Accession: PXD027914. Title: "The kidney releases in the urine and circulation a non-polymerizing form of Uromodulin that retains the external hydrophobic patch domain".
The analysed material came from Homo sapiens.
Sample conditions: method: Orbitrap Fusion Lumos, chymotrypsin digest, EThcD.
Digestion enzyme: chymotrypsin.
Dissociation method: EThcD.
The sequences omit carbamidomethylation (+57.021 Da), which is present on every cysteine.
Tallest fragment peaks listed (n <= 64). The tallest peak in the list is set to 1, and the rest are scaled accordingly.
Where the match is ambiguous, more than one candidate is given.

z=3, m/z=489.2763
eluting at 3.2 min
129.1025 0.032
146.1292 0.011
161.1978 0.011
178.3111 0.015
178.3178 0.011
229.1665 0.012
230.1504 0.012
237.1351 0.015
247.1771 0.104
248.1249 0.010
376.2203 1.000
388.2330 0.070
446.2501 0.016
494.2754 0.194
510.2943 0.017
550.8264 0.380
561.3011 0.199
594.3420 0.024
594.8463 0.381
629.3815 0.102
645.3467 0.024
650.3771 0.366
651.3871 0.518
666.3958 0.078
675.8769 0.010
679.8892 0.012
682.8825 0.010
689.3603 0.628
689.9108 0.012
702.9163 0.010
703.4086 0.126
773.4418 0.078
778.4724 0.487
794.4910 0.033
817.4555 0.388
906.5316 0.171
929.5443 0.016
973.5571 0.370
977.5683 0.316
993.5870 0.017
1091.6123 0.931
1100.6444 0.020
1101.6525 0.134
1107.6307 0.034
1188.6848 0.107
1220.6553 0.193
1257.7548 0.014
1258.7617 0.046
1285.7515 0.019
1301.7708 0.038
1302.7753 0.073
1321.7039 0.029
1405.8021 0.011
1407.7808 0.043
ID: KTENAQKRKSLY [99%]
Precursor error: +1.5 ppm
Bond coverage: 11 of 11
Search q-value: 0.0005
Measured neutral mass: 1464.807 Da
Residues the ladder does not order: none
Labelled peaks: [(510.2943, "y4"), (666.3958, "y5"), (794.4910, "y6"), (993.5870, "y8"), (1107.6307, "y9"), (494.2754, "z4"), (650.3771, "z5"), (778.4724, "z6"), (906.5316, "z7"), (977.5683, "z8"), (1091.6123, "z9"), (1220.6553, "z10"), (1321.7039, "z11"), (230.1504, "b2"), (146.1292, "c1"), (247.1771, "c2"), (376.2203, "c3"), (561.3011, "c5"), (689.3603, "c6"), (817.4555, "c7"), (973.5571, "c8"), (1101.6525, "c9"), (1188.6848, "c10"), (594.8463, "c10(2+)"), (1301.7708, "c11"), (651.3871, "c11(2+)"), (1100.6444, "c9-H")]